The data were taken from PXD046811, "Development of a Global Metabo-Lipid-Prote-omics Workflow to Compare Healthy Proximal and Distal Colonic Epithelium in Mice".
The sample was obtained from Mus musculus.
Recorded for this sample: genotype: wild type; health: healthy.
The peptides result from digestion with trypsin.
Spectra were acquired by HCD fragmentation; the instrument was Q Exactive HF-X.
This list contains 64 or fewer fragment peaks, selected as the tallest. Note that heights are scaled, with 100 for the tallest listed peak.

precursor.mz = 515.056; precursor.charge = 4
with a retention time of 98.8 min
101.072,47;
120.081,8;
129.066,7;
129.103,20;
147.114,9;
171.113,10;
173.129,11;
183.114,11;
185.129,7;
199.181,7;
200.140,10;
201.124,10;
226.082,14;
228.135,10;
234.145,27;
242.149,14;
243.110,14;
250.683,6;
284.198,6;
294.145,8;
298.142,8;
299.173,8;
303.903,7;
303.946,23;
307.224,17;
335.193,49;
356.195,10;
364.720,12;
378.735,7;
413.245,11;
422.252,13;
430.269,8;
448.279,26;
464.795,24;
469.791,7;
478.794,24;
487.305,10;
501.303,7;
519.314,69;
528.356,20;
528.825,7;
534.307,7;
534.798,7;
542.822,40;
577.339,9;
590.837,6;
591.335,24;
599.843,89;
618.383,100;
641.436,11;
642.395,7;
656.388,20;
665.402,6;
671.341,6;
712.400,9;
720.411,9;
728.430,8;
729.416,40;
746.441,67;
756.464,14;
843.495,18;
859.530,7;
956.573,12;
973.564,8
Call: KKSALLDSIQNLQVALTSK [0.99]
Mods: none
Molecular formula: C90H161N25O29
Calculated mass: 2056.1892 Da
Share of listed intensity explained: 83%
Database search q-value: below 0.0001
Species: Mus musculus
Precursor neutral mass: 2056.195 Da
Order not fixed by the main ion series: S3-L5
Ion assignments: 618.383 (y6), 599.843 (b11++), 519.314 (y5), 746.441 (y7), 335.193 (y3), 101.072 (immonium Q), 729.416 (y7-NH3), 542.822 (b10++), 234.145 (y2), 448.279 (y4), 591.335 (b11-NH3++), 478.794 (b9++), 656.388 (b12++), 129.103 (b2++), 528.356 (b5), 843.495 (b8), 242.149 (internal IQ), 756.464 (b7), 243.110 (internal QN), 422.252 (b8++), 364.720 (y7-H2O++), 956.573 (b9), 173.129 (internal SI-CO), 413.245 (b8-H2O++), 183.114 (internal SI-H2O), 641.436 (b6), 356.195 (internal IQN), 201.124 (internal SI), 171.113 (internal VA), 200.140 (internal NL-CO), 228.135 (internal NL), 147.114 (y1), 720.411 (b13++), 973.564 (y9), 728.430 (y7-H2O), 430.269 (y8++), 299.173 (internal QVA), 469.791 (b9-H2O++), 534.307 (b10-NH3++), 185.129 (internal AL), 501.303 (y5-H2O), 859.530 (y8), 378.735 (b7++), 590.837 (b11-H2O++), 284.198 (internal VAL)